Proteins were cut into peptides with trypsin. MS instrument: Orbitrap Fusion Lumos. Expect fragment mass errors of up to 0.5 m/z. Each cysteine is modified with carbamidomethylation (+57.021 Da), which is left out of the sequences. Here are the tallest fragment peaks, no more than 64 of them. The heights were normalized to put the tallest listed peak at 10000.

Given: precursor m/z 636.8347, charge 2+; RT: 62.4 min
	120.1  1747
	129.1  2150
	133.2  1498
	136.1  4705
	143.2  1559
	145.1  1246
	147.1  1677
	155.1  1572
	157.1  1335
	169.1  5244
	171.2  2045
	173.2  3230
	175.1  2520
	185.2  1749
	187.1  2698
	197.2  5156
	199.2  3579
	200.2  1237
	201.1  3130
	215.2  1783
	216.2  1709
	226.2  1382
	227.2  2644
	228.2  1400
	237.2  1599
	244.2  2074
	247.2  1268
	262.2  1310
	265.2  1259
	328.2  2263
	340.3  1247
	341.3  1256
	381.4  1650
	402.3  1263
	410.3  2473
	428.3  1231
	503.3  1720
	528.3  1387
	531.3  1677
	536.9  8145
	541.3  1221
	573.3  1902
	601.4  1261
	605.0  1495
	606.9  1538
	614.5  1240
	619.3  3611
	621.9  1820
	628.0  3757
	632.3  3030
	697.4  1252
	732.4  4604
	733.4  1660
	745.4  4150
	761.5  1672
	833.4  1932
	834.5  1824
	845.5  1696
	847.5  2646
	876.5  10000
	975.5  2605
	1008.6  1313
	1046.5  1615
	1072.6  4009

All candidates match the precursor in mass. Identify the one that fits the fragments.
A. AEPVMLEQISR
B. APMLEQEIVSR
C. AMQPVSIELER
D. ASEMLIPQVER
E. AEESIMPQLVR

(A)
b and y ions that find a matching peak: 12 for A, 4 for B, 5 for C, 4 for D and 6 for E.

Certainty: 0.99
Fragment annotation: y1-H2O (157.1); a2 (173.2); y1 (175.1); b2 (201.1); y2-H2O (244.2); y2 (262.2); y4 (503.3); b5 (528.3); y9²⁺ (536.9); y10²⁺ (601.4); precursor-H2O²⁺ (628.0); y5 (632.3); y6 (745.4); y7 (876.5); y8 (975.5); y9 (1072.6)